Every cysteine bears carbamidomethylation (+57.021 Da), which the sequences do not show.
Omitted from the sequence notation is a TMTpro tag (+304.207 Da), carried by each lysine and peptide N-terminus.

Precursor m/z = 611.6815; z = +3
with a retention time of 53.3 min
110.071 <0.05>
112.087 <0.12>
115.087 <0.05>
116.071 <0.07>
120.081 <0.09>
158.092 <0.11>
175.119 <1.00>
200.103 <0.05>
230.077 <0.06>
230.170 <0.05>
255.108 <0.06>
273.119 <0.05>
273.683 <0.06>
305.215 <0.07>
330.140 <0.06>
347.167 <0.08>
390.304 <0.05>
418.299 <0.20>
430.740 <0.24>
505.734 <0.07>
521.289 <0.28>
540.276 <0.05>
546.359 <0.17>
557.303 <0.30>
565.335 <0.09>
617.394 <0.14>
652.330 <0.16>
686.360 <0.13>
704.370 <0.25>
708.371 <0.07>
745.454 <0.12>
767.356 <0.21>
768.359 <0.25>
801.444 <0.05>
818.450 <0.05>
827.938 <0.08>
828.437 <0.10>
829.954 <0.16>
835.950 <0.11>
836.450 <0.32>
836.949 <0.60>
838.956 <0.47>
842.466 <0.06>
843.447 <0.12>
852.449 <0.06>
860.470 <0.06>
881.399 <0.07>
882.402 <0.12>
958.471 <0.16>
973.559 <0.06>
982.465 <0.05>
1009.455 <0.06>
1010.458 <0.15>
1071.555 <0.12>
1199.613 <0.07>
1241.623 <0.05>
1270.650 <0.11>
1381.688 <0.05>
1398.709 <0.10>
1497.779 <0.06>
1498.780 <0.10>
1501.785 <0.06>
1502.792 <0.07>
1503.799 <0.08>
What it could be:
1) IQAQIDRFPIGDR	99%
Modified residues: only the fixed ones
Molecular formula: C75[13C]7H134N22[15N]2O23
Calculated monoisotopic mass: 1832.0229 Da
Precursor error: -0.1 ppm
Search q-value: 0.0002
Organism: Homo sapiens
Order not fixed by the main ion series: I5-D6, P9-I10, G11-D12
Peak labels:
- 112.087: imm R-NH3
- 120.081: imm F
- 158.092: y1-NH3
- 175.119: y1
- 200.103: internal QA
- 273.119: y2-NH3
- 305.215: tag ion
- 330.140: y3-NH3
- 347.167: y3
- 390.304: a1
- 418.299: b1
- 430.740: y7^2
- 540.276: y5-NH3
- 546.359: b2
- 557.303: y5
- 565.335: b7^2
- 617.394: b3
- 686.360: y6-H2O
- 704.370: y6
- 708.371: y12^2
- 745.454: b4
- 829.954: b12^2
- 842.466: y7-H2O
- 843.447: y7-NH3
- 860.470: y7
- 958.471: y8-NH3
- 973.559: b6
- 1071.555: y9-NH3
- 1199.613: y10-NH3
- 1270.650: y11-NH3
- 1398.709: y12-NH3

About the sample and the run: Sample from Homo sapiens. Sample details: material: cells. Protease used: trypsin. The experiment used HCD for fragmentation.